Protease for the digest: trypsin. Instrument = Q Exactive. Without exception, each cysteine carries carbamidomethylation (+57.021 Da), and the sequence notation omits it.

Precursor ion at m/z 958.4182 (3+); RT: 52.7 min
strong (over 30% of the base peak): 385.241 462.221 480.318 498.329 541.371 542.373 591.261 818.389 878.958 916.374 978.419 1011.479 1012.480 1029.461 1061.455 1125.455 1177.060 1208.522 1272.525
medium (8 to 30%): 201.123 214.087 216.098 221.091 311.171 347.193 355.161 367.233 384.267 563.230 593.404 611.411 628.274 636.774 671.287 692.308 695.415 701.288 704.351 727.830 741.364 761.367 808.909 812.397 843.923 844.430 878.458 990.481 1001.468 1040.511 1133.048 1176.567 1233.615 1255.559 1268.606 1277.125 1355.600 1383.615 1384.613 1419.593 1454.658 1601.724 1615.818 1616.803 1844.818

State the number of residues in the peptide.
Residues: 25.

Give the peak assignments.
y3 (347.193), y4 (462.221), y5 (591.261), y6 (704.351), y7 (761.367), y8 (818.389), y9 (978.419), y10 (1125.455), y10^2+ (563.230), y11 (1272.525), y12 (1419.593), b2 (201.123), b8 (916.374), b9 (1029.461), b11 (1255.559), b12 (1383.615), b12^2+ (692.308), b13 (1454.658), b13^2+ (727.830), b14 (1601.724), y10-CH4SO (1061.455), y11-CH4SO (1208.522), y12-CH4SO (1355.600), y12-H2O^2+ (701.288), b3-H2O (311.171), a9 (1001.468), internal-SQ (216.098), internal-PEQ (355.161), b12 M+1 (1384.613)

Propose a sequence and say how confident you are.
LSQGDYDHLPEQAFFM[+15.9949]CGGIEDAEK (0.99)

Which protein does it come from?
ATP synthase subunit beta (atpD, Q0RDB4), residues 450 to 474.

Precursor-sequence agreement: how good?
The calculated m/z comes out at 958.4179, for an error of +0.3 ppm.